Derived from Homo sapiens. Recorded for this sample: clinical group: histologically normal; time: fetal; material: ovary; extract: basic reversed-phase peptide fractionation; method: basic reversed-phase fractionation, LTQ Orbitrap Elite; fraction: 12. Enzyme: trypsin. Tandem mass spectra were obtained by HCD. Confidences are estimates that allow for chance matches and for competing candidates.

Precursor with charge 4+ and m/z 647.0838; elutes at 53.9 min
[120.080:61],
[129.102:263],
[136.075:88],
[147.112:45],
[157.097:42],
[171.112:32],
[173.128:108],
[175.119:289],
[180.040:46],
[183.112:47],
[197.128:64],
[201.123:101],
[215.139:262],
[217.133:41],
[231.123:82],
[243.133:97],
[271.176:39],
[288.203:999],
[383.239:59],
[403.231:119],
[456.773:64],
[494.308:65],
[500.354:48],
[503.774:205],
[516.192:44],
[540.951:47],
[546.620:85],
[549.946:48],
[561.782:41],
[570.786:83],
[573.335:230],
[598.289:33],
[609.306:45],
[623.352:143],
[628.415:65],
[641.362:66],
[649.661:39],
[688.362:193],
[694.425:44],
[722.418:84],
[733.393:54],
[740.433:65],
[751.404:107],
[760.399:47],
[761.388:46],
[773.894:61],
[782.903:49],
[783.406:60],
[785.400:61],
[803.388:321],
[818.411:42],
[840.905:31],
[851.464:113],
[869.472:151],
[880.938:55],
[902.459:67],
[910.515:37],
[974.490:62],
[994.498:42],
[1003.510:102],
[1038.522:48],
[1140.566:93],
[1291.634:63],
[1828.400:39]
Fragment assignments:
mz,ion
175.119,y1
288.203,y2
403.231,y3
573.335,y5
688.362,y6
803.388,y7
902.459,y8
1003.510,y9
1140.566,y10
570.786,y10²⁺
785.400,y14²⁺
243.133,b2
641.362,b5
740.433,b6
869.472,b7
271.176,y2-NH3
561.782,y10-H2O²⁺
494.308,b4-H2O
623.352,b5-H2O
722.418,b6-H2O
851.464,b7-H2O
782.903,b13-H2O²⁺
215.139,a2
171.112,int GL
173.128,int TV-CO
183.112,int TV-H2O
201.123,int TV
120.080,F immonium
783.406,b13-H2O²⁺ iso1
First choice: ELIREVEM[+15.9949]GPFKHTVDDGLDIR (confidence 99%)
PTMs: oxidation on M8 | Mass error: +4.1 ppm | Explained intensity: 65% | Bond coverage: 14 of 21 | Taxon: Homo sapiens | Observed mass: 2584.306 Da | Stretches of unproven order: E1-L2, I3-E5, G9-K12, G18-L19